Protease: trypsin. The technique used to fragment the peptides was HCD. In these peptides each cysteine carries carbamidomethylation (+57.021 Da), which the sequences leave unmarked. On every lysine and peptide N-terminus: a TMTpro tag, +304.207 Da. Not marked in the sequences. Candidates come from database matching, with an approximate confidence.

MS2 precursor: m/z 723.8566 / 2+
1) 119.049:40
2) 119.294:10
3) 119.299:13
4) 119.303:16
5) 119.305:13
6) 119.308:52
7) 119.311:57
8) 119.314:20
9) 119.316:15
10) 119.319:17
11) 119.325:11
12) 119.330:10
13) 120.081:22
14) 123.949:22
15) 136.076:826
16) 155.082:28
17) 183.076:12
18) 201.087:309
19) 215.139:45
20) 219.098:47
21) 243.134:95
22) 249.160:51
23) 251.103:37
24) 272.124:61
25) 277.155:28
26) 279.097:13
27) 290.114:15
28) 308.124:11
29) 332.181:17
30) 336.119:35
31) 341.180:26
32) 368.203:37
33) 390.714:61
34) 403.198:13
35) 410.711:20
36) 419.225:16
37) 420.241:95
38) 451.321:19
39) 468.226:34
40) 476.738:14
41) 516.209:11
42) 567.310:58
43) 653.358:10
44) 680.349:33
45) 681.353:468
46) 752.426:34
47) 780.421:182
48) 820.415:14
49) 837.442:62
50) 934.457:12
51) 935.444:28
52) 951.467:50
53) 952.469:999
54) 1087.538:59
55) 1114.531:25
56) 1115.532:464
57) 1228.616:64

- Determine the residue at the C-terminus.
  Alanine [A].

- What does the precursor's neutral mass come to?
  1445.699 Da, i.e. (m/z − 1.00728) × 2.

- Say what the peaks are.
  219.098: y2
332.181: y3
420.241: b1
567.310: b2
681.353: b3
780.421: b4
837.442: b5
952.469: b6
1115.532: b7
1228.616: b8
201.087: y2-H2O
820.415: b5-NH3
934.457: b6-H2O
935.444: b6-NH3
653.358: a3
752.426: a4
1087.538: a7
215.139: internal IE-CO
243.134: internal IE
249.160: internal YI-CO
251.103: internal DY-CO
272.124: internal VGD
277.155: internal YI
279.097: internal DY
336.119: internal GDY
120.081: immonium F
136.076: immonium Y

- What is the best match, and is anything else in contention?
  DFNVGDYIEA, firm

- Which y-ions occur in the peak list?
  y2 and y3.

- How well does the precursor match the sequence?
  Compared with the calculated m/z (723.8572), the error amounts to -0.9 ppm.